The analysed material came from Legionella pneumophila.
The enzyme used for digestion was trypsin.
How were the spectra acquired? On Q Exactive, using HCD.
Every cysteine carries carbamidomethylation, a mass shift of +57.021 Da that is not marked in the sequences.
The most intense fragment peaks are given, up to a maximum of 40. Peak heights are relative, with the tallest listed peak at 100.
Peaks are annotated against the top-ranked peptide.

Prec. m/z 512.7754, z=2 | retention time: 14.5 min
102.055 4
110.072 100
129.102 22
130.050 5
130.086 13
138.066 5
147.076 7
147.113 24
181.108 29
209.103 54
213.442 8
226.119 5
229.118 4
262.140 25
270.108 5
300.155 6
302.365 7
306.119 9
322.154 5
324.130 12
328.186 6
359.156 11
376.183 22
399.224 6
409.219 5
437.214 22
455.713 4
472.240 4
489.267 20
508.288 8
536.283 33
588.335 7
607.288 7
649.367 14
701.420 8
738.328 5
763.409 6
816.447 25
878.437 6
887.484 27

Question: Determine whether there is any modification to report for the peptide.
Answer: No, none.

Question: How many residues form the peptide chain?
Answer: The peptide is 9 residues long.

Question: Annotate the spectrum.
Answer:
110.072  immonium H
129.102  y1-H2O
130.086  y1-NH3
147.113  y1
181.108  a2
209.103  b2
229.118  internal DL
262.140  y2
300.155  internal ADL
306.119  b3-H2O
324.130  b3
328.186  internal DLV
359.156  y3-NH3
376.183  y3
399.224  internal ADLV
409.219  a4
437.214  b4
472.240  y4-NH3
489.267  y4
508.288  a5
536.283  b5
588.335  y5
649.367  b6
701.420  y6
763.409  b7
816.447  y7
878.437  b8
887.484  y8

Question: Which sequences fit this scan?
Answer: HADLVLNDK (almost certain)

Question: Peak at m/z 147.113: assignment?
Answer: m/z: 147.113 | Ion: y1 | Description: the last residue (K), charge 1+

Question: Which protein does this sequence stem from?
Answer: Fimbrial biogenesis and twitching motility protein PilF (lpg1546, Q5ZV94), residues 205 to 213.